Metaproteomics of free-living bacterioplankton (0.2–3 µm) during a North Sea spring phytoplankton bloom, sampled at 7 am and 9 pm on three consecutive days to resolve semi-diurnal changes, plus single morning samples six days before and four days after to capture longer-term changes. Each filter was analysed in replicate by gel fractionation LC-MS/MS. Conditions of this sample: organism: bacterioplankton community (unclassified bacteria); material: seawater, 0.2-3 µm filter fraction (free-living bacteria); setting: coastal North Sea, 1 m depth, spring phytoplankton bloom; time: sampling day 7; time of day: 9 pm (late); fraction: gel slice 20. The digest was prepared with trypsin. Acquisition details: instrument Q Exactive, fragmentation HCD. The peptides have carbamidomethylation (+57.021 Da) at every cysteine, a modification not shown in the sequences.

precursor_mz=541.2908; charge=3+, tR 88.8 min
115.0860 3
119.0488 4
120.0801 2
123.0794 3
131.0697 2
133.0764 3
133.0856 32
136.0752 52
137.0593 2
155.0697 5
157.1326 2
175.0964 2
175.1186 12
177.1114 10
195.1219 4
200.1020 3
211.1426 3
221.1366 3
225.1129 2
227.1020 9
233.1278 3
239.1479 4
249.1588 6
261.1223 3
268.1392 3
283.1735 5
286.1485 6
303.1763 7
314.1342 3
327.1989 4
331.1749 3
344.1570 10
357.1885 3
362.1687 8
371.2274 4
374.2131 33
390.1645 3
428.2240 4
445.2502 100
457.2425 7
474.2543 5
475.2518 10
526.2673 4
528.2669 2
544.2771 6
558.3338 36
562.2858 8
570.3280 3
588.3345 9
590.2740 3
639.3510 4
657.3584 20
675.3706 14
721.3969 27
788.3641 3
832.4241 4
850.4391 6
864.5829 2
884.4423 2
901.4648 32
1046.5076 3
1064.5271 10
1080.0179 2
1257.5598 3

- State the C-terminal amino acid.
  R = arginine.

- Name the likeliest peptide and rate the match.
  #1 LPYTLSPEYLAAQR (almost certain)

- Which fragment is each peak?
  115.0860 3 ?
119.0488 4 ?
120.0801 2 ?
123.0794 3 ?
131.0697 2 ?
133.0764 3 ?
133.0856 32 ?
136.0752 52 imm(Y)
137.0593 2 ?
155.0697 5 ?
157.1326 2 ?
175.0964 2 ?
175.1186 12 y1
177.1114 10 ?
195.1219 4 ?
200.1020 3 int AQ
211.1426 3 b2
221.1366 3 ?
225.1129 2 ?
227.1020 9 int PE
233.1278 3 int PY-CO
239.1479 4 ?
249.1588 6 ?
261.1223 3 int PY
268.1392 3 ?
283.1735 5 ?
286.1485 6 y2-NH3
303.1763 7 y2
314.1342 3 int SPE
327.1989 4 ?
331.1749 3 ?
344.1570 10 int PYT-H2O
357.1885 3 y3-NH3
362.1687 8 int PYT
371.2274 4 ?
374.2131 33 ?
390.1645 3 int PEY
428.2240 4 y4-NH3
445.2502 100 y4
457.2425 7 b4-H2O
474.2543 5 y8++
475.2518 10 b4
526.2673 4 ?
528.2669 2 ?
544.2771 6 ?
558.3338 36 y5
562.2858 8 int PYTLS
570.3280 3 b5-H2O
588.3345 9 b5
590.2740 3 ?
639.3510 4 ?
657.3584 20 b6-H2O
675.3706 14 b6
721.3969 27 y6
788.3641 3 ?
832.4241 4 y7-H2O
850.4391 6 y7
864.5829 2 ?
884.4423 2 ?
901.4648 32 b8
1046.5076 3 b9-H2O
1064.5271 10 b9
1080.0179 2 ?
1257.5598 3 ?